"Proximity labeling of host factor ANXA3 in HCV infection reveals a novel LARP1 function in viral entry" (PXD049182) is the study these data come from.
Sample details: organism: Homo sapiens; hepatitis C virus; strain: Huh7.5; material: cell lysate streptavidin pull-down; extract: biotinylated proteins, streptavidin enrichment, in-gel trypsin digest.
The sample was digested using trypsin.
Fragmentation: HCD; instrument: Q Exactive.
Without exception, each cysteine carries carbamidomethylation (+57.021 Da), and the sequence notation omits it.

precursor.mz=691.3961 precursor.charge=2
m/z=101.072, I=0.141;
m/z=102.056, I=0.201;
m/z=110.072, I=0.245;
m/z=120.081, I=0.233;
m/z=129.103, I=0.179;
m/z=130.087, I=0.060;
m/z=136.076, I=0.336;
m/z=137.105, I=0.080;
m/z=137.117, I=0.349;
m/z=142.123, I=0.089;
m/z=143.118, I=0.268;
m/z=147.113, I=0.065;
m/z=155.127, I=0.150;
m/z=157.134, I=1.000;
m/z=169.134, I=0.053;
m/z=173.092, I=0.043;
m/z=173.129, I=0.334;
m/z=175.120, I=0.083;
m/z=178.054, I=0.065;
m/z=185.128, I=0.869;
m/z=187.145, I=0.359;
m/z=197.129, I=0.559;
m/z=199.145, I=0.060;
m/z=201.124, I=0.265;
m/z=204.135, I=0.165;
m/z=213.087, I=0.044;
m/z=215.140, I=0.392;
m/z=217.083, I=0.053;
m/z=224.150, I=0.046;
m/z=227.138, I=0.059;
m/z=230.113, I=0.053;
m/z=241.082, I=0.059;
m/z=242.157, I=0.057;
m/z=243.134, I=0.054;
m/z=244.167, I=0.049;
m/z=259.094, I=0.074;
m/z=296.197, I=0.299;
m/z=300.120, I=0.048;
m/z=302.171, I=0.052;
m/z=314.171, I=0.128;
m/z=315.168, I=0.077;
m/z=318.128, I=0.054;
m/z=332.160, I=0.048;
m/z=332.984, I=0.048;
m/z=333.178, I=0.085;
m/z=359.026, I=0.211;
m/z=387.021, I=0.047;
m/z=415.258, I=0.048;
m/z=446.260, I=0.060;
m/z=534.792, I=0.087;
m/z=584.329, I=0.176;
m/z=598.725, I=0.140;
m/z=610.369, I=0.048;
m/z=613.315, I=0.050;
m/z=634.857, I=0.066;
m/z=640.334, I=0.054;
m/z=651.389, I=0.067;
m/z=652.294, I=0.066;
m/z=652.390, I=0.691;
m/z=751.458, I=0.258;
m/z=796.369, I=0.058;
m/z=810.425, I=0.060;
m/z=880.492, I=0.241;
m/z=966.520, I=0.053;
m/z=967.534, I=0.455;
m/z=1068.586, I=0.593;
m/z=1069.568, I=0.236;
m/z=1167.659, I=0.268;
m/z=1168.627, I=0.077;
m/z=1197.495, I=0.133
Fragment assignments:
185.128  y(1)+
652.390  y(5)+
751.458  y(6)+
880.492  y(7)+
967.534  y(8)+
1068.586  y(9)+
534.792  y(9)++
1167.659  y(10)+
584.329  y(10)++
634.857  y(11)++
215.140  b(2)+
415.258  b(4)+
197.129  b(2)-H2O+
296.197  b(3)-H2O+
613.315  b(6)-H2O+
187.145  a(2)+
173.129  internal TV-CO
201.124  internal TV
217.083  internal SE
224.150  internal SK(+8)
300.120  internal TSE-H2O
302.171  internal TVT
318.128  internal TSE
332.160  internal PFS
102.056  Imm-E
120.081  Imm-F
Potential peptides:
1. ITVTSEVPFSK(+8)R(+10), 99%
PTMs: a heavy SILAC label on K11 and a heavy SILAC label on R12; Molecular formula: C49[13C]12H102N10[15N]6O19; Theoretical neutral mass: 1380.7732 Da; Explained intensity: 55%; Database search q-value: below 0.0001; Measured neutral mass: 1380.778 Da